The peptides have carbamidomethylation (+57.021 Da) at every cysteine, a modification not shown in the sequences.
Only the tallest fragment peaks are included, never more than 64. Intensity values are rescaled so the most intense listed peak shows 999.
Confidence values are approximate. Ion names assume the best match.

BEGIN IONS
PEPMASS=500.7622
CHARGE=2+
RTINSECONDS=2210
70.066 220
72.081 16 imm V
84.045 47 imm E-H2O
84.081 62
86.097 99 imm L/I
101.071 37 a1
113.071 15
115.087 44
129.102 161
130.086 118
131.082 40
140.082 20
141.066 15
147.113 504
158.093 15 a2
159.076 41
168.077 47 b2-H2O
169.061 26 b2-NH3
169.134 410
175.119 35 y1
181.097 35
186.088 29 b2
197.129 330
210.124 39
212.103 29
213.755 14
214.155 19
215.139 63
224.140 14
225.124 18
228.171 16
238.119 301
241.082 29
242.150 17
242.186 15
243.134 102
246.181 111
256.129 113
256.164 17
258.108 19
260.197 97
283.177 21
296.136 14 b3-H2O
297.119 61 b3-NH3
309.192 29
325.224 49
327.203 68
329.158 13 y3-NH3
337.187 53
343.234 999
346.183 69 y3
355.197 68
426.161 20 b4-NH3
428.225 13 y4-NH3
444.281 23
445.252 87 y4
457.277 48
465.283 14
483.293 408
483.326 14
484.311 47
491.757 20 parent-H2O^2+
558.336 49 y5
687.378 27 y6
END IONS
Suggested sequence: QGQEIVGNR
Certainty: 90%
Monoisotopic mass: 999.5098 Da
Mass error: +0.1 ppm
Matched intensity: 13%
Bond coverage: 6 of 8
Measured neutral mass: 999.510 Da
Order taken from the database: Q1-G2, G7-N8

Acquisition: In terms of species, the sample is from Staphylococcus aureus. Sample conditions: strain: SA191REV (sequence type 239); material: cells; medium: LB. Proteolytic enzyme: trypsin. Instrument for these spectra: Q Exactive HF.